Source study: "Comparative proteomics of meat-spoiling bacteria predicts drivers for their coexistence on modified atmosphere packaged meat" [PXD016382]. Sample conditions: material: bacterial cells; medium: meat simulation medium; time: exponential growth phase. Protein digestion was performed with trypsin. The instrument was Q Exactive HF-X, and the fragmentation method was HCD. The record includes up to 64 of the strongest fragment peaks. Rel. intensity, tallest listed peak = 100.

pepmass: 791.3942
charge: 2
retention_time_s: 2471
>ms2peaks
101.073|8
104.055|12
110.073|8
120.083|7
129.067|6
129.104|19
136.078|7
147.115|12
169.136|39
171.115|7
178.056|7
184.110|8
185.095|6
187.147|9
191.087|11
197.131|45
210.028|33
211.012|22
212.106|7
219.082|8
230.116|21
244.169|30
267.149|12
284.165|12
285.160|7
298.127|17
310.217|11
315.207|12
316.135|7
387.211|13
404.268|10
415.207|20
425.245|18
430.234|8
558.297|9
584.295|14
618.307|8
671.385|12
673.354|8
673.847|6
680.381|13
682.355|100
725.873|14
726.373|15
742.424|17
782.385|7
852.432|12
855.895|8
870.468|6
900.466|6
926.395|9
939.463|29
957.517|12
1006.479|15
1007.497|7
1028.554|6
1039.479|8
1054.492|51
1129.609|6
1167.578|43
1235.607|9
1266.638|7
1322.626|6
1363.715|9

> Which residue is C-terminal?
It is lysine (K).

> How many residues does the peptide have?
14 residues long.

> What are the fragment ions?
- 147.115: y1 +K
- 404.268: y3 +TR
- 680.381: y5 +FE
- 852.432: y7 +GD
- 939.463: y8 +S
- 1054.492: y9 +D
- 1167.578: y10 +I
- 584.295: y10++
- 1266.638: y11 +V
- 1363.715: y12 +P
- 682.355: y12++
- 725.873: y13++ +S
- 219.082: b2 +MS
- 316.135: b3 +P
- 415.207: b4 +V
- 129.104: y1-H2O
- 673.354: y12-H2O++
- 673.847: y12-NH3++
- 298.127: b3-H2O
- 191.087: a2
- 387.211: a4
- 782.385: precursor-H2O++
- 169.136: internal PV-CO
- 185.095: internal SP
- 197.131: internal PV
- 284.165: internal SPV
- 310.217: internal PVI
- 425.245: internal PVID
- 104.055: imm(M)
- 120.083: imm(F)
- 726.373: y13++ isotope

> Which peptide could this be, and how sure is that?
MSPVIDSGDFETRK (prob. 0.99)

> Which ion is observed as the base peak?
m/z 682.355 = y12++; the last 12 residues (PVIDSGDFETRK), charge 2+.

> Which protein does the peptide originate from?
Translation initiation factor IF-3 (infC, A0AB35FYH2, Leuconostoc gelidum), residues 94 to 107 (not unique: other genes encoding it, 1).

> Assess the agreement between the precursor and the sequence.
By calculation the m/z is 791.3825, which means an error of +14.8 ppm.